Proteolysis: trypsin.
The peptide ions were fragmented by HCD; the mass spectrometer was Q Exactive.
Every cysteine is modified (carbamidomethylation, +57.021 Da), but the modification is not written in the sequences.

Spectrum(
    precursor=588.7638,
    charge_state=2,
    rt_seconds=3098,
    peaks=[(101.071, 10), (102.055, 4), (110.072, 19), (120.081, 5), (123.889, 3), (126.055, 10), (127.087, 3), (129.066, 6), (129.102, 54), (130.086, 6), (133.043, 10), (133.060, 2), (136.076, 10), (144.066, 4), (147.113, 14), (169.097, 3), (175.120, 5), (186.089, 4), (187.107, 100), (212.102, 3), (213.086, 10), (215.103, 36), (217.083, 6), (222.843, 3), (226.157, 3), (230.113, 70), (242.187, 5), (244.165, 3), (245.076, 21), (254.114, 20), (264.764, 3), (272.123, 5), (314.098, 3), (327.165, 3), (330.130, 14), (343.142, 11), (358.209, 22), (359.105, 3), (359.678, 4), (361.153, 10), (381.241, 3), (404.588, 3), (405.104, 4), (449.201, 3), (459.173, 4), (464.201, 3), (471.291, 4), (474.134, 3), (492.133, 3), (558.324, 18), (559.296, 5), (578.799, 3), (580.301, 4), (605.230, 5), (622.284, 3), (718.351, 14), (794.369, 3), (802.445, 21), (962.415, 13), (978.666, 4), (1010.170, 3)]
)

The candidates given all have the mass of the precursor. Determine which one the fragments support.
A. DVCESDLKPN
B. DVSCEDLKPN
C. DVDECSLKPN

Answer: C
Ion matches (b and y): 6 for A, 6 for B and 11 for C.

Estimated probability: 99%
Peak identities: a2 (187.107) | y2 (230.113) | b2 (215.103) | y3 (358.209) | internal DE (245.076) | y5 (558.324) | b3 (330.130) | y6 (718.351) | y8 (962.415) | internal CSL-H2O (343.142) | y2-NH3 (213.086) | C(cam) immonium (133.043) | internal CSL (361.153) | internal DE-CO (217.083) | internal LK (242.187) | E immonium (102.055) | y6++ (359.678) | b4 (459.173) | internal DEC (405.104) | y4 (471.291) | internal KP (226.157) | y2-H2O (212.102) | y1 (133.060)